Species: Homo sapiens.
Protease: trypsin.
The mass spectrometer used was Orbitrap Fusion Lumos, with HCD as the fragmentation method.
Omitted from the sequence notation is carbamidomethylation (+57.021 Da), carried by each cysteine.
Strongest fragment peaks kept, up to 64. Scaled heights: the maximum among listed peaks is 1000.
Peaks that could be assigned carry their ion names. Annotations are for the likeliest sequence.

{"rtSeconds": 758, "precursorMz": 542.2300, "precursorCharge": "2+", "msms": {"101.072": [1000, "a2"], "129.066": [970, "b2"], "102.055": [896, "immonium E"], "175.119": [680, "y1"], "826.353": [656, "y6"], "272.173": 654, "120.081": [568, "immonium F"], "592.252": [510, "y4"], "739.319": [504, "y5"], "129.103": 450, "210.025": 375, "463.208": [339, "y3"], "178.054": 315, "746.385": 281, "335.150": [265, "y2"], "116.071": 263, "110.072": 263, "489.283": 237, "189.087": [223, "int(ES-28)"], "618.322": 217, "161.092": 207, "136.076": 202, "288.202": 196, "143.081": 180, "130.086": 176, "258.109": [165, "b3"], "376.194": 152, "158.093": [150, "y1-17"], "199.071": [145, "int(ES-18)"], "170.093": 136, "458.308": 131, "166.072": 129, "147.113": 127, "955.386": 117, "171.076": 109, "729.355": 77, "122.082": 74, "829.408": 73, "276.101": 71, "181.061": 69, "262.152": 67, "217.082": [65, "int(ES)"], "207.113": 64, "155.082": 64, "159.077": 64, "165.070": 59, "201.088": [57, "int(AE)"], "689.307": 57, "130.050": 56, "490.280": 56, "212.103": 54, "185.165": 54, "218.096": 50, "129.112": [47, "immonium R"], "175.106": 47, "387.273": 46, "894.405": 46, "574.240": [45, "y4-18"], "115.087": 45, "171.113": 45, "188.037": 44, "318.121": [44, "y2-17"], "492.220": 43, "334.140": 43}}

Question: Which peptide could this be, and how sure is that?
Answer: GAESFEQCR
Confidence: 99%
Other possibilities: nothing close

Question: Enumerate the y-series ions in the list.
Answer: y1, y2, y3, y4, y5 and y6.

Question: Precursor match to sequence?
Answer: +0.3 ppm, based on a calculated m/z of 542.2298.

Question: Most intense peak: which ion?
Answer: That peak, m/z 101.072, is a2: the first 2 residues (GA), charge 1+, minus CO.

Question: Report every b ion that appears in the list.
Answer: b2 and b3.